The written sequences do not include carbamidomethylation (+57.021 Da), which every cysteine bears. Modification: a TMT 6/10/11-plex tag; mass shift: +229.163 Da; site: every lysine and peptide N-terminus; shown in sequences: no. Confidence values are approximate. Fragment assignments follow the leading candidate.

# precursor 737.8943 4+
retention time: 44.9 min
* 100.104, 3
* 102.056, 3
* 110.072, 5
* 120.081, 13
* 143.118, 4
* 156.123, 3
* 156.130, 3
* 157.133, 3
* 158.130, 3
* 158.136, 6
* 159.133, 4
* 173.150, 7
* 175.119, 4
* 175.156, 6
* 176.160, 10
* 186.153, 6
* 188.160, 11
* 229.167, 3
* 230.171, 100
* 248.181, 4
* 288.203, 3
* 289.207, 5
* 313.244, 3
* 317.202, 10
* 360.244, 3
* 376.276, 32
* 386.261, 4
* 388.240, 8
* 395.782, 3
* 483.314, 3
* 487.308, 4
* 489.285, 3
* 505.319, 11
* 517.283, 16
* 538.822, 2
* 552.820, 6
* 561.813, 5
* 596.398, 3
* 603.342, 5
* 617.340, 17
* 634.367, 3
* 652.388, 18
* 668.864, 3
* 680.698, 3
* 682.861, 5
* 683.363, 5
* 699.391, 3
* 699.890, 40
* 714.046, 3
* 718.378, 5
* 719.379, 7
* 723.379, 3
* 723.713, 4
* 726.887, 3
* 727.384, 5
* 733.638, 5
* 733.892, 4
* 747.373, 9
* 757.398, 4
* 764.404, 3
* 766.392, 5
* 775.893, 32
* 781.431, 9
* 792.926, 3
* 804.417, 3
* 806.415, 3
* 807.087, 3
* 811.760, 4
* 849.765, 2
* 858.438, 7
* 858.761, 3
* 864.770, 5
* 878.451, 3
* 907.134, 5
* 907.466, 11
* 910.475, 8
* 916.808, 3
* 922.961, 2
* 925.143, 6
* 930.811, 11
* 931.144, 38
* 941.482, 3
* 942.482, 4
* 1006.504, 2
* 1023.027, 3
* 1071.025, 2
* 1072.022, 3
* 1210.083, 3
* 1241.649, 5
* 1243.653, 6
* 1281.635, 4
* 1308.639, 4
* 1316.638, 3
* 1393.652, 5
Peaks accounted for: y1 +K (376.276) | y2 +E (505.319) | y3 +F (652.388) | y4 +E (781.431) | y5 +E (910.475) | y6^2+ +K (634.367) | y7^2+ +M (699.890) | y8^2+ +N[+0.9840] (757.398) | y9^2+ +A (792.926) | y10^2+ +M (858.438) | y11^2+ +E (922.961) | b1 +S (317.202) | b2 +A (388.240) | b3 +E (517.283) | b5 +TE (747.373) | b6^2+ +K (552.820) | b7^2+ +E (617.340) | b8^2+ +M (682.861) | b9^2+ +A (718.378) | b10^2+ +N[+0.9840] (775.893) | b13^3+ +MKE (723.379) | b14^3+ +E (766.392) | y2-H2O (487.308) | y4-NH3 (764.404) | a1 (289.207) | a2 (360.244) | a3 (489.285) | a5 (719.379) | p-NH3^4+ (733.638) | immonium E (102.056) | immonium F (120.081) | tag ion (230.171) | b8^2+ M+1 (683.363) | b13^3+ M+1 (723.713) | p-NH3^4+ M+1 (733.892)
Sequences that fit: {"SAETEKEMAN[+0.9840]MKEEFEK": 0.99}
Modified residues: deamidation on N10
Molecular formula: C116[13C]16H214N24[15N]4O42S2
Monoisotopic mass: 2947.5330 Da
Error: +5.1 ppm
Explained intensity: 59%
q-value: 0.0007
Source protein: Myosin-1 (Myh1, Q5SX40)
Protein positions: 849-865
Taxon: Mus musculus

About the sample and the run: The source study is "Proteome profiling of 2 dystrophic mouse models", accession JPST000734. The sample analysed here came from Mus musculus. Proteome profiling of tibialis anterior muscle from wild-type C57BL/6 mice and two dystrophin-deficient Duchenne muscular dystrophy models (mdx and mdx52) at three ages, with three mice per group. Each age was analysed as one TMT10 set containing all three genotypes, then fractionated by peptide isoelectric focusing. Cleavage enzyme: trypsin. Tandem mass spectra were obtained on Q Exactive by means of HCD fragmentation.